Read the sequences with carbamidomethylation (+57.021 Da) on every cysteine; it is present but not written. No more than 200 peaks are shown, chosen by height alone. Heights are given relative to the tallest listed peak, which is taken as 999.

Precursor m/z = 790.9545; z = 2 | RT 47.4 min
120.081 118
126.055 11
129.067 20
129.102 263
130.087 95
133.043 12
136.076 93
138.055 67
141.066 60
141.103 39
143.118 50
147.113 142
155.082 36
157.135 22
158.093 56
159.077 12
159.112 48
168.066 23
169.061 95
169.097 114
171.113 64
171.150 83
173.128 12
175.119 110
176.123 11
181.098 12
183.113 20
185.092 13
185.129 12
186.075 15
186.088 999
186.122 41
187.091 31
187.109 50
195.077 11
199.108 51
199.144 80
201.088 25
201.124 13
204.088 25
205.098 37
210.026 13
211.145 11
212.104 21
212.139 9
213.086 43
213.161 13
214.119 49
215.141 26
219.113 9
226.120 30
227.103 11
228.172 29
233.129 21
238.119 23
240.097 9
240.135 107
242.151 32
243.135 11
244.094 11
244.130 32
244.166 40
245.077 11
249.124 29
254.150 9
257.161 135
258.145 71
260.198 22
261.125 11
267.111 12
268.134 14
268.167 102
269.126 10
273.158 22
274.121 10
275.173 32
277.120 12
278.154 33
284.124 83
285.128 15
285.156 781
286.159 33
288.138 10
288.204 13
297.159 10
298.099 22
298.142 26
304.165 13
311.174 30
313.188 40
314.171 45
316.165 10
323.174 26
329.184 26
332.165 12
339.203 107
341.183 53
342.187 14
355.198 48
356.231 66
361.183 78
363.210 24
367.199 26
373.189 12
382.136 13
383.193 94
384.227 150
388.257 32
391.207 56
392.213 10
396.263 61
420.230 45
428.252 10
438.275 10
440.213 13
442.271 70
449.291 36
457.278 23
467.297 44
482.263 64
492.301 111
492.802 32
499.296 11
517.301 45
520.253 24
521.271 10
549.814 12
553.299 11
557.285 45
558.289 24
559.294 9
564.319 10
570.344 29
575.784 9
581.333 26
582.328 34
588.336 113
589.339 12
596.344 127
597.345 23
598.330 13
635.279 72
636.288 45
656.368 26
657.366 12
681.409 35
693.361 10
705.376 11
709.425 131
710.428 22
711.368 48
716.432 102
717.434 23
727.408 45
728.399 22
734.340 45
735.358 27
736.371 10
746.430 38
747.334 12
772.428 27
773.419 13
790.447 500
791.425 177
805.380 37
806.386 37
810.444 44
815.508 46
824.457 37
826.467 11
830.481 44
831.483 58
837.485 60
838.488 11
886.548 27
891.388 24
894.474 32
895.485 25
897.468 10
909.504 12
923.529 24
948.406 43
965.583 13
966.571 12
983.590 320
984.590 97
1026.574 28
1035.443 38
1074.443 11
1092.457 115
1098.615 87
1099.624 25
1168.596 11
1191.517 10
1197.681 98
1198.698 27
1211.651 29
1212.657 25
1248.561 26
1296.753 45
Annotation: 129.10 (y1-H2O), 130.09 (y1-NH3), 141.10 (internal-PA-CO), 143.12 (internal-AV-CO), 147.11 (y1), 158.09 (a2), 169.06 (b2-NH3), 169.10 (internal-PA), 171.11 (internal-AV), 171.15 (internal-VV-CO), 185.09 (internal-DP-CO), 186.09 (b2), 187.09 (b2 isotope), 199.14 (internal-VV), 201.09 (internal-AE), 213.09 (internal-DP), 214.12 (internal-NV), 215.14 (internal-EI-CO), 228.17 (internal-VK), 242.15 (internal-IQ), 243.14 (internal-EI), 257.16 (a3), 258.15 (y2-NH3), 268.13 (b3-NH3), 268.17 (internal-PAV), 275.17 (y2), 284.12 (internal-DPA), 285.13 (internal-DPA isotope), 285.16 (b3), 286.16 (b3 isotope), 311.17 (internal-KAE-H2O), 313.19 (internal-NVV), 314.17 (internal-VVD), 329.18 (internal-KAE), 356.23 (a4), 367.20 (b4-NH3), 383.19 (internal-VDPA), 384.23 (b4), 388.26 (y3), 396.26 (internal-PAVK), 428.25 (internal-VKAE), 442.27 (internal-KAEI), 467.30 (internal-PAVKA), 492.30 (y9++), 492.80 (y9++ isotope), 499.30 (y4-H2O), 517.30 (y4), 549.81 (y10++), 588.34 (y5), 589.34 (y5 isotope), 596.34 (internal-PAVKAE), 597.35 (internal-PAVKAE isotope), 598.33 (b6), 716.43 (y6), 717.43 (y6 isotope), 746.43 (y14-H2O++), 815.51 (y7), 886.55 (y8), 965.58 (y9-H2O), 966.57 (y9-NH3), 983.59 (y9), 984.59 (y9 isotope), 1098.62 (y10), 1099.62 (y10 isotope), 1197.68 (y11), 1296.75 (y12)
Sequence: ANVVVDPAVKAEIQK (prob. 0.99)
Chemical formula: C70H121N19O22; Mass error: +0.7 ppm; Explained intensity: 56%; Order not fixed by the main ion series: A1-N2

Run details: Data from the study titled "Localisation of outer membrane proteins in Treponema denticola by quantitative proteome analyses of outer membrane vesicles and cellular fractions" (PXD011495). Sample origin: Treponema denticola ATCC 35405. Experimental condition: strain: ATCC 35405. Protease: trypsin. The instrument was Q Exactive, and the fragmentation method was HCD.